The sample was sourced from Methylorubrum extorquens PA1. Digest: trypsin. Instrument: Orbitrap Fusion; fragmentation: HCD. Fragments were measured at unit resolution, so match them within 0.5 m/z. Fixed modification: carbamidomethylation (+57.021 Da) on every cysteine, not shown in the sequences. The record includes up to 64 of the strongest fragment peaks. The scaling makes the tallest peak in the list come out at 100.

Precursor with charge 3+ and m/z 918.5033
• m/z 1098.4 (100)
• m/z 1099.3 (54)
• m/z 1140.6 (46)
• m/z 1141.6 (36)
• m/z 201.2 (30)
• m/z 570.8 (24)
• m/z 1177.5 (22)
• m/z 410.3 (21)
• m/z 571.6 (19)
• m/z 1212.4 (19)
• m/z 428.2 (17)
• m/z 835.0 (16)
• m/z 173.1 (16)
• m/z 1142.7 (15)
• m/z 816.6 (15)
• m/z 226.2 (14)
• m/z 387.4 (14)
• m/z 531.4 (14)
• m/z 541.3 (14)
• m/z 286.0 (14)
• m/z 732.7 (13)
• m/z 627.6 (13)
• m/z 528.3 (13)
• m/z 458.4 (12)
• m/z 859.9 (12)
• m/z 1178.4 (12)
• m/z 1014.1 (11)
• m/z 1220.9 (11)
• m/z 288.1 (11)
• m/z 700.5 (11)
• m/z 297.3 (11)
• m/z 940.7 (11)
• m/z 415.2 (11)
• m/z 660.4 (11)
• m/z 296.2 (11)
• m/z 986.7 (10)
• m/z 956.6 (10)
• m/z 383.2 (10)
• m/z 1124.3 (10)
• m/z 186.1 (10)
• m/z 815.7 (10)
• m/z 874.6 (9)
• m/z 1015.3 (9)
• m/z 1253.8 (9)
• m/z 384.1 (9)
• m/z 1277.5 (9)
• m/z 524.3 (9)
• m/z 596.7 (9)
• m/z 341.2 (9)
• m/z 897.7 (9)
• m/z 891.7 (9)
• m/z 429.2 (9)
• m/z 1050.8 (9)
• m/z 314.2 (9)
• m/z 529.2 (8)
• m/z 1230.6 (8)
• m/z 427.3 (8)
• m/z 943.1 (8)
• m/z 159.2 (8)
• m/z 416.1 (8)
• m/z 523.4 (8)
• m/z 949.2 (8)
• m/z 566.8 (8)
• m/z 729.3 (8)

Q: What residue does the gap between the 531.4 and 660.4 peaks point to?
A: The spacing comes out at 129.0. That corresponds to glutamate (E), residue mass 129.0.

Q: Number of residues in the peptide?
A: 27 residues in total.

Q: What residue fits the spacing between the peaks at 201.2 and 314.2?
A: Between the peaks lies a gap of 113.0, matching leucine or isoleucine (L/I), for which the residue mass is 113.1.

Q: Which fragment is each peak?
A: 531.4 [y4], 660.4 [y5 +E], 816.6 [y7 +GV], 986.7 [y9 +AV], 1140.6 [y11 +PG], 570.8 [y11 2+], 1253.8 [y12 +L], 940.7 [y18 2+], 1014.1 [y19 2+ +F], 1098.4 [y21 2+ +PA], 732.7 [y21 3+], 1177.5 [y23 2+ +GT], 1220.9 [y24 2+ +S], 1277.5 [y25 2+ +L], 201.2 [b2 +LS], 314.2 [b3 +L], 458.4 [b5 +SG], 874.6 [b9], 296.2 [b3-H2O], 541.3 [b6-H2O], 173.1 [a2], 627.6 [y12 2+ or y18 3+], 1141.6 [y11 isotope]

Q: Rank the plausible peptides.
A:
1) LSLSGTPAFVIGDEILPGAVGVEPMRK [0.99]

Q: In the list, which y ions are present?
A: y4, y5, y7, y9, y11, y12, y18, y19, y21, y23, y24 and y25.